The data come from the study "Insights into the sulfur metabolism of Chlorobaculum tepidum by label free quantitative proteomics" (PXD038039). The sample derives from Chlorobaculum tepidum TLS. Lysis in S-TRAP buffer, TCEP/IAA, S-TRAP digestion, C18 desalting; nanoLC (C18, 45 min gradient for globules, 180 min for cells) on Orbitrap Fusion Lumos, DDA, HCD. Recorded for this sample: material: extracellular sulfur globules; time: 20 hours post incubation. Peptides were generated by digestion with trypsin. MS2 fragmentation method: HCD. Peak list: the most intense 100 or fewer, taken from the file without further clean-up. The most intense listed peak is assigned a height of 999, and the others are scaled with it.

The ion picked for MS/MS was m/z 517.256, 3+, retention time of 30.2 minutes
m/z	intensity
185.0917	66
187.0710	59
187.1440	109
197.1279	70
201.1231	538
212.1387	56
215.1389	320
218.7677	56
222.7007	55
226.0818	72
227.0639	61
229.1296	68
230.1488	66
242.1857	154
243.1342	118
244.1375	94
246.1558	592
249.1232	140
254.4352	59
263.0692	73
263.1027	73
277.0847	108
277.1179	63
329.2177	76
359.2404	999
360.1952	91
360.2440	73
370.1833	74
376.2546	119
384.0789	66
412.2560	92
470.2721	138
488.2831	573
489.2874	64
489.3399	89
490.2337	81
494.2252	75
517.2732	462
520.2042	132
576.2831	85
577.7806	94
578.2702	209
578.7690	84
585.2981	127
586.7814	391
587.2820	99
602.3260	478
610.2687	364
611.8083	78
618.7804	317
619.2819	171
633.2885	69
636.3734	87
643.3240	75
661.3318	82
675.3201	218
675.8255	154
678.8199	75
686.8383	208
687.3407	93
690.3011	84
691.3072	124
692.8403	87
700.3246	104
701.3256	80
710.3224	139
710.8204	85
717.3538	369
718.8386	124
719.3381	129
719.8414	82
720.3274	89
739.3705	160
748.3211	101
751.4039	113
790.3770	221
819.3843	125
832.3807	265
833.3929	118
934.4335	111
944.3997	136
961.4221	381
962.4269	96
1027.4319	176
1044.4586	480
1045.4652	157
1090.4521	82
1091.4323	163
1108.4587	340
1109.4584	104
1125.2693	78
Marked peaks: 359.2404 = y3, 246.1558 = y2, 488.2831 = y4, 201.1231 = b2, 1044.4586 = b9-H2O, 602.3260 = y5, 586.7814 = y10-CH4SO^2+, 961.4221 = y8, 717.3538 = y6, 610.2687 = y10-NH3^2+, 1108.4587 = y9, 215.1389 = internal EI-CO, 618.7804 = y10^2+, 832.3807 = y7, 675.3201 = y11^2+, 686.8383 = y12-CH4SO^2+, 619.2819 = y10^2+ M+1, 1091.4323 = y9-NH3, 1045.4652 = b9-H2O M+1, 242.1857 = internal IK, 675.8255 = y11^2+ M+1, 710.3224 = y12-NH3^2+, 470.2721 = y4-H2O, 944.3997 = y8-NH3, 520.2042 = internal KM(+15.99)ED, 719.3381 = y12^2+ M+1, 585.2981 = y5-NH3, 718.8386 = y12^2+, 243.1342 = internal EI, 700.3246 = y6-NH3, 1109.4584 = y9 M+1, 587.2820 = y10-CH4SO^2+ M+1, 962.4269 = y8 M+1, 687.3407 = y12-CH4SO^2+ M+1, 710.8204 = y12-NH3^2+ M+1, 719.8414 = y12^2+ M+2, 1090.4521 = y9-H2O, 701.3256 = y6-NH3 M+1, 329.2177 = internal SIK, 643.3240 = y11-CH4SO^2+, 360.2440 = y3 M+1, 229.1296 = y2-NH3, 489.2874 = y4 M+1
Top hit: LSIKM(+15.99)EDDNEIAR (0.99)
PTMs: oxidation on M5
Molecular formula: C63H108N18O25S
Calculated mass: 1548.7454 Da
Source protein: Uncharacterized protein (CT1940, Q8KB51)
Species: Chlorobaculum tepidum
Neutral mass: 1548.746 Da
Probable second peptide in the scan: M(+15.99)ETDGTFDM(+15.99)ITKK [z=3] - 277.0847 = b2, 376.2546 = y3, 489.3399 = y4, 636.3734 = y5, 751.4039 = y6